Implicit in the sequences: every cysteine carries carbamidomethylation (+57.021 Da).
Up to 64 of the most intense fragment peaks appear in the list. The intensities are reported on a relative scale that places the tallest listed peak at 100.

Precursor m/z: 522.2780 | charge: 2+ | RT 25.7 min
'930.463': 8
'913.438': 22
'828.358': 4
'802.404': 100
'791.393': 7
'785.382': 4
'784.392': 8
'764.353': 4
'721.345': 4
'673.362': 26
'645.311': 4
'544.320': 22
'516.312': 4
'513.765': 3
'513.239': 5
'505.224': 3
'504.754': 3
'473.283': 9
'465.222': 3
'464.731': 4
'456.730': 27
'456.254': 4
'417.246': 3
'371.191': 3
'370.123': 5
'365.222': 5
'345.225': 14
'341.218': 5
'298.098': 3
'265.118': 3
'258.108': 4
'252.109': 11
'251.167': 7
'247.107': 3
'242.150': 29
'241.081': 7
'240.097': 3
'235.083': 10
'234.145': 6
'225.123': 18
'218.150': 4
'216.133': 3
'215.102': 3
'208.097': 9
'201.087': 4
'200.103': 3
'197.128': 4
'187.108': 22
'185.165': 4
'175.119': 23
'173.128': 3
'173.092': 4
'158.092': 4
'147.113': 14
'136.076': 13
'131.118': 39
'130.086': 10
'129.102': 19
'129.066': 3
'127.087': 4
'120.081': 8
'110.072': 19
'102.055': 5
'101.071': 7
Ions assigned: 802.40: y7, 242.15: b2, 456.73: y8-H2O 2+, 673.36: y6, 175.12: y1, 544.32: y5, 913.44: y8-NH3, 225.12: b2-NH3, 345.23: y3, 473.28: y4, 930.46: y8, 784.39: y7-H2O, 101.07: immonium Q, 102.06: immonium E, 158.09: y1-NH3, 785.38: y7-NH3, 258.11: int QE, 201.09: int EA, 456.25: y4-NH3, 173.09: int EA-CO, 513.77: precursor-NH3 2+, 240.10: int QE-H2O, 371.19: b3, 200.10: int AQ
Possible identities:
1) LQEEAQGLR: firm
Modified residues: none
Calculated mass: 1042.5407 Da
Error: +0.7 ppm
Bond coverage: 7 of 8
Measured neutral mass: 1042.541 Da
Residues whose order the peaks leave open: G7-L8

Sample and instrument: Derived from Homo sapiens. Recorded for this sample: material: tumor tissue; clinical group: papillary craniopharyngioma. Protease used: trypsin. The peptide ions were fragmented by HCD; the mass spectrometer was Q Exactive Plus.